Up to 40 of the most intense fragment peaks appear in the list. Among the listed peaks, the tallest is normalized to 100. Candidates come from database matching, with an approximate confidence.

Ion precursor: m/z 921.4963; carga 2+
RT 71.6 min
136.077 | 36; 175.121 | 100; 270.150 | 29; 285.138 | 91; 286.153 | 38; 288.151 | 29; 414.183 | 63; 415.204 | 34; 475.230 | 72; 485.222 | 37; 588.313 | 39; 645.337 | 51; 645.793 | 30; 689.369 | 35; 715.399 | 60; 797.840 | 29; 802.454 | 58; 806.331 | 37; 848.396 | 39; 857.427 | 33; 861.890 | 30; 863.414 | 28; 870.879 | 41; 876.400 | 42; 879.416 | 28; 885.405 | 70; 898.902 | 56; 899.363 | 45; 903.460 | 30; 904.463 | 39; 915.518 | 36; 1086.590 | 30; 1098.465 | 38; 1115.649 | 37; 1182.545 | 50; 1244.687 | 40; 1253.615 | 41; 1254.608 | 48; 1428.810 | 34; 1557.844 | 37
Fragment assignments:
715.399  y6
802.454  y7 +S
915.518  y8 +L
1115.649  y10 +SI
1244.687  y11 +E
1428.810  y13 +AL
1557.844  y14 +E
285.138  b2 +FH
414.183  b3 +E
485.222  b4 +A
Candidates, best first:
* FHEALESILSPQETLK (90%)
Elemental formula: C83H132N20O27 | Theoretical neutral mass: 1840.9571 Da | Backbone bonds with an ion: 8 of 15 | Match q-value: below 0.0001 | Protein match: Mitochondrial genome maintenance exonuclease 1 (MGME1, Q9BQP7) | Protein positions: 179-194 | Protein's organism: Homo sapiens | Neutral mass: 1840.978 Da | Residues the ladder does not order: F1-H2, S7-I8, P11-K16

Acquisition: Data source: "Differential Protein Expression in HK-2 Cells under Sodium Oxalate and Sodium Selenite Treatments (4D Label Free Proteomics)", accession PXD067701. Taxon: Homo sapiens. Experimental condition: strain: HK-2; material: cells; treatment: sodium oxalate. Protein cleavage by trypsin. The instrument was Q Exactive, and the fragmentation method was HCD.